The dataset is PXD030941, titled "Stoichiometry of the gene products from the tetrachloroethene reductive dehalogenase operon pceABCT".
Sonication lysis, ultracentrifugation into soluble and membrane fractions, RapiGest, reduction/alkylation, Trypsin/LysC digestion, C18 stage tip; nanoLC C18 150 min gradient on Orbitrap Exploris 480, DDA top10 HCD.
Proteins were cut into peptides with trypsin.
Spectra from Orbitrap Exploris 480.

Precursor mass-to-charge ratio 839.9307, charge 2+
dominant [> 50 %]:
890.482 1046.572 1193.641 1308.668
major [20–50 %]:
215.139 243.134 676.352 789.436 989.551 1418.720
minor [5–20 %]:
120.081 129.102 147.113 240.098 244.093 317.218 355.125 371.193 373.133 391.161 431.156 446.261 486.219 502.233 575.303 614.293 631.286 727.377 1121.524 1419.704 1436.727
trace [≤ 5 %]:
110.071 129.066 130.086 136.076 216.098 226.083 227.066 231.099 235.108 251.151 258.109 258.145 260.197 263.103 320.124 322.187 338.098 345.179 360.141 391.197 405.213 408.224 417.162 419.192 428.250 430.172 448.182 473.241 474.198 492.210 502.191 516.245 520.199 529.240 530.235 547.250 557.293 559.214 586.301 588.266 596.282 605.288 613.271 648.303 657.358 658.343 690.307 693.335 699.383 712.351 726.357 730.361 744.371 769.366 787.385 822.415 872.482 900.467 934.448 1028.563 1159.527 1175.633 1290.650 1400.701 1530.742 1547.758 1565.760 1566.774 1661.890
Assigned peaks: y8 890.482; y10 1046.572; y12 1308.668; y11 1193.641; y6 676.352; y13-H2O 1418.720; y9 989.551; y7 789.436; a2 215.139; b2 243.134; y13-NH3 1419.704; y13 1436.727; QD internal 244.093; EQD-H2O internal 355.125; y4 446.261; y3 317.218; b4 486.219; y5 575.303; imm F 120.081; y1 147.113; EQ-H2O internal 240.098; b3 371.193; EQD internal 373.133; y1-H2O 129.102; QDF internal 391.161; EQ internal 258.109; DFG internal 320.124; y12-H2O 1290.650; TEEG internal 417.162; y10-H2O 1028.563; DFGV internal 419.192; DF internal 263.103; DF-CO internal 235.108; y14-H2O 1547.758; y14 isotope 1566.774; y4-H2O 428.250; y6-H2O 658.343; QDFG internal 448.182; y11-H2O 1175.633; y1-NH3 130.086; y14 1565.760; b6 690.307; y5-H2O 557.293; QD-CO internal 216.098; y2 260.197; TE internal 231.099; GVT internal 258.145; TEE internal 360.141; FGVT internal 405.213
Peptide matches: {"IEQDFGVTITEEGIK": "99%"}
Calculated mass: 1677.8461 Da
Precursor error: +0.4 ppm
Intensity explained: 81%
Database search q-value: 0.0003
Residues whose order the peaks leave open: none